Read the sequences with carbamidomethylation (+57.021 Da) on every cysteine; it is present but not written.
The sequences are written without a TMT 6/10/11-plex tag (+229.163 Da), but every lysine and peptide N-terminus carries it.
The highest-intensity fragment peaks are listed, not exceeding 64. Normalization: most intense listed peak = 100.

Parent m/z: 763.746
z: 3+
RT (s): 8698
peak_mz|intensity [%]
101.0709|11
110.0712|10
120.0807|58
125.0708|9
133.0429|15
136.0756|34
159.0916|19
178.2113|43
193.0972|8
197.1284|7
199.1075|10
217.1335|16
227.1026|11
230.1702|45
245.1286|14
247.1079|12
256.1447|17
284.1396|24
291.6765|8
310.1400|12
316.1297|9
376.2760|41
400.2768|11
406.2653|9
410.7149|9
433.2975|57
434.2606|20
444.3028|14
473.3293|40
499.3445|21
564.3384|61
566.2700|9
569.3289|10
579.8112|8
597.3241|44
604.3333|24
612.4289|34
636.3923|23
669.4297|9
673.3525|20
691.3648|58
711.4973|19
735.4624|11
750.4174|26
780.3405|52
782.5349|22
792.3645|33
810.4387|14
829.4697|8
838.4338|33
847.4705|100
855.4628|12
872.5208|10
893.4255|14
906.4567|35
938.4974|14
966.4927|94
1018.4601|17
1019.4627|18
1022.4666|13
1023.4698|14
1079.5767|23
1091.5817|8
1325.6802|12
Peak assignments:
y1: 376.2760
y2: 433.2975
y3: 564.3384
y4: 750.4174
y5: 847.4705
b2: 444.3028
b3: 604.3333
b4: 691.3648
b5: 838.4338
b6: 966.4927
b7: 1079.5767
b4-H2O: 673.3525
b9-H2O: 1325.6802
a5: 810.4387
a6: 938.4974
internal VP: 197.1284
internal PW-CO: 256.1447
internal PW: 284.1396
imm Q: 101.0709
imm F: 120.0807
imm C(cam): 133.0429
imm Y: 136.0756
imm W: 159.0916
intact tag: 230.1702
Proposed sequence: TLCSFQIYTVPWMGK
Match confidence: 99%
Formula: C101[13C]8H167N21[15N]2O26S2 | Calculated monoisotopic mass: 2288.2103 Da | Matched intensity: 54% | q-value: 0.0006 | Organism: Felis catus | Neutral mass: 2288.216 Da

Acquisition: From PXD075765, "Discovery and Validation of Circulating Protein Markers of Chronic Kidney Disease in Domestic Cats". The sample is from Felis catus. Proteins were cut into peptides with trypsin. The data come from Orbitrap Fusion Lumos.